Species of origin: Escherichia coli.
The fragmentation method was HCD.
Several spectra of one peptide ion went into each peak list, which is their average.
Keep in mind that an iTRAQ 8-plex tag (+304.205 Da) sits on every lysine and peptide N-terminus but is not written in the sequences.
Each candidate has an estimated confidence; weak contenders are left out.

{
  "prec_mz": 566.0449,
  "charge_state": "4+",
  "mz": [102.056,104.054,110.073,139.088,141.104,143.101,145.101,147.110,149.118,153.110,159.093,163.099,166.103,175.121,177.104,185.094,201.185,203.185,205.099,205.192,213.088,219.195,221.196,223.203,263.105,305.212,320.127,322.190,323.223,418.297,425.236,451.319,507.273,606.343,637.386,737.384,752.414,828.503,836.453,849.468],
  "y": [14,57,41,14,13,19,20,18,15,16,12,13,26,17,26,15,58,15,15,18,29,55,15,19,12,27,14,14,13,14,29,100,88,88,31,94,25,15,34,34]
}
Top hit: SDVMVVGFDGTPDGEK [very strong]
Elemental formula: C84[13C]14H157N23[15N]2O33S; Monoisotopic mass: 2260.1507 Da; Intensity explained: 61%; Bond coverage: 8 of 15; Protein: Ribose import binding protein RbsB (rbsB, P02925); Position in protein: 232-247; Taxon: Escherichia coli
Identified fragments: 102.056 = imm. E, 104.054 = imm. M, 177.104 = GF-CO internal, 185.094 = PD-CO internal, 205.099 = GF internal, 213.088 = PD internal, 263.105 = FD internal, 305.212 = intact tag, 320.127 = GFD internal, 425.236 = y5²⁺, 451.319 = y1, 507.273 = b2, 606.343 = b3, 637.386 = y3, 737.384 = b4, 752.414 = y4, 836.453 = b5, 849.468 = y5